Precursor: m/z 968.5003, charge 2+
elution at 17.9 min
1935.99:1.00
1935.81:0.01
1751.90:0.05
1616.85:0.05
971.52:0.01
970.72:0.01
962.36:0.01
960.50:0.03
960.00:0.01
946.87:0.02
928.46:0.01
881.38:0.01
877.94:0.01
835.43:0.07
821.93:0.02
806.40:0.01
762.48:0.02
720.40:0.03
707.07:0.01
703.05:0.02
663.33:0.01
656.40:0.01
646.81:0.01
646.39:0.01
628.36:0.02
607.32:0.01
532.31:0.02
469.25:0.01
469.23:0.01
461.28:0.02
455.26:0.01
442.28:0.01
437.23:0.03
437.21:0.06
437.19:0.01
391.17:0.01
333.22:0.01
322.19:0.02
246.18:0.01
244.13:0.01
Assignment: LAHDLGLDPNNMIAQSVK
Conf.: confident
PTMs: none
Chemical formula: C83H138N24O27S
Calculated mass: 1934.9884 Da
Mass error: -1.2 ppm
Bonds covered: 10 of 17
Source protein: Serine/threonine-protein kinase TOR1 (TOR1, P35169)
Residues: 1674-1691
Species: Saccharomyces cerevisiae
Order taken from the database: L1-A2, L5-G6, P9-I13, V17-K18
Interpreted peaks:
* 246.18 = y(2)
* 333.22 = y(3)
* 461.28 = y(4)
* 532.31 = y(5)
* 1751.90 = y(16)
* 322.19 = b(3)
* 437.21 = b(4)
* 607.32 = b(6)
* 720.40 = b(7)
* 835.43 = b(8)
* 628.36 = y(6)-NH3
* 960.00 = prec-NH3^2+
* 1935.99 = prec

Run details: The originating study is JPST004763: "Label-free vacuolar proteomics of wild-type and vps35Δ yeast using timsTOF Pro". The sample derives from Saccharomyces cerevisiae. Isolated vacuoles digested with the iST kit; label-free DDA-PASEF on a timsTOF Pro; searched against UniProt yeast with PEAKS Studio X at 1% FDR. Sample conditions: strain: BY4741; material: isolated vacuoles; genotype: vps35 deletion; time: stationary phase. Protease for the digest: trypsin. Spectra were acquired on timsTOF Pro.